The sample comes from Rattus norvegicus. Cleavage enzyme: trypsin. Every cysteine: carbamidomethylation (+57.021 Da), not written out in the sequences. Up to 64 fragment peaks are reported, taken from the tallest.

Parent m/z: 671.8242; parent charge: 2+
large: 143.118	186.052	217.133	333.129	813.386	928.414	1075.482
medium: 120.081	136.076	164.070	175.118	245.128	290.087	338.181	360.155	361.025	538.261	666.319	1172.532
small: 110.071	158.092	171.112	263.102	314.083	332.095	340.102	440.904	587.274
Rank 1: AVPFDFQAEYR
P(correct): 99%
PTMs: none
Molecular formula: C63H87N15O18
Calculated mass: 1341.6354 Da
Matched intensity: 73%
Bonds covered: 8 of 10
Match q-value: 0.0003
From protein: Deoxyribonuclease-1 (Dnase1, P21704)
Position in protein: 252-262
Organism: Rattus norvegicus
Neutral mass: 1341.634 Da
Specificity: one end was not made by the enzyme
Residues whose order the peaks leave open: A1-V2, A8-E9
Fragment ions: 120.081 is imm F | 136.076 is imm Y | 143.118 is a2 | 158.092 is y1-17 | 171.112 is b2 | 175.118 is y1 | 217.133 is int(PF-28) | 245.128 is int(PF) | 263.102 is int(FD) | 338.181 is y2 | 360.155 is int(PFD) | 538.261 is y4 | 666.319 is y5 | 813.386 is y6 | 928.414 is y7 | 1075.482 is y8 | 1172.532 is y9